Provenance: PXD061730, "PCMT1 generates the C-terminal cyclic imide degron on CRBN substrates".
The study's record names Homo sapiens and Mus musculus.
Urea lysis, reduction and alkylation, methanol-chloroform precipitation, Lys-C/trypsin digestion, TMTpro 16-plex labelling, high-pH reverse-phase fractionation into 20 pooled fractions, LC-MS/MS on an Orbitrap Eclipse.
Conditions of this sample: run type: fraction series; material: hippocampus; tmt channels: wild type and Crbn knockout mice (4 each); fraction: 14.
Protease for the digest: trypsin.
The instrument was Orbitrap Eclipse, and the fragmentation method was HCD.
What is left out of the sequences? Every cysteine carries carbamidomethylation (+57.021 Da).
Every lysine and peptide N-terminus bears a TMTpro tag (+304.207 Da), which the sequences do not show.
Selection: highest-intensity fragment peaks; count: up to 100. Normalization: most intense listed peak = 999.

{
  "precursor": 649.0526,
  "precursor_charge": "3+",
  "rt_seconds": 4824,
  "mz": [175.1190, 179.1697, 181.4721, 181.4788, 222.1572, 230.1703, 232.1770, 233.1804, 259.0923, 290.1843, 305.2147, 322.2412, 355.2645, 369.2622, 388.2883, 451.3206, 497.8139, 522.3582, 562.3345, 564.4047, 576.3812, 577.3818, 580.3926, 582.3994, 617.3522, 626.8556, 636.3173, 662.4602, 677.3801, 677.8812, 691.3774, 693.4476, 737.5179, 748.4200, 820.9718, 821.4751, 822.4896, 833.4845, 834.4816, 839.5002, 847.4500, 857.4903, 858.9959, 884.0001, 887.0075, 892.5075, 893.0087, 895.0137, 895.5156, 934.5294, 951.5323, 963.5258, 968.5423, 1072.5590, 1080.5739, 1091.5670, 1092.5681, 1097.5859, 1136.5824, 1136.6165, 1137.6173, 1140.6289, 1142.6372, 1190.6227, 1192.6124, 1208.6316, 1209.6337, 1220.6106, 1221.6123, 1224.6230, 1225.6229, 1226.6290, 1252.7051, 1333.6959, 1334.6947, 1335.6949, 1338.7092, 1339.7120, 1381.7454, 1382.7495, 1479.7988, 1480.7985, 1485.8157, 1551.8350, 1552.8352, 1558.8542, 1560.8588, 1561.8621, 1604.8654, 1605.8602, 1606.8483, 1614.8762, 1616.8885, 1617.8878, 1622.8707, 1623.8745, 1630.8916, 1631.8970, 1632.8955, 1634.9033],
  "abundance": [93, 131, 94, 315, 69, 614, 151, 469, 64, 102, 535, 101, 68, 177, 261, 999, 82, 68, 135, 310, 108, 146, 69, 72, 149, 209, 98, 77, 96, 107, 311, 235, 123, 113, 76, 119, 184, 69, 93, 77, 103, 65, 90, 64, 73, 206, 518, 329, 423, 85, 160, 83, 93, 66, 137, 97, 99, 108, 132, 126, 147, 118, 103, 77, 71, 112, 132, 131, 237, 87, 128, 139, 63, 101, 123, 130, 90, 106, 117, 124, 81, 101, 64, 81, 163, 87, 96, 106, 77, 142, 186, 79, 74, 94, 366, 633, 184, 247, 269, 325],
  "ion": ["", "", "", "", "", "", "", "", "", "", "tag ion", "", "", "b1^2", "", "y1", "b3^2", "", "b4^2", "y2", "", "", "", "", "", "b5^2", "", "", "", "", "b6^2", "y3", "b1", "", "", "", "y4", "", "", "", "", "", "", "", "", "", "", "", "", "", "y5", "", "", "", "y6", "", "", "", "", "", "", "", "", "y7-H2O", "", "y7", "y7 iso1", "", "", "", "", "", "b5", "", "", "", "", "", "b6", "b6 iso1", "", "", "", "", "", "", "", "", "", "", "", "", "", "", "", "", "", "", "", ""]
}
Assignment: KQEEEEIK
Assignment confidence: high, 99%
Mods: only the fixed ones
Formula: C67[13C]21H148N14[15N]6O27
Precursor error: +0.5 ppm
Explained intensity: 26%
Cleavages seen: 7 of 7
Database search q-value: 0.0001
Measured neutral mass: 1944.136 Da
Order not shown by the fragments: none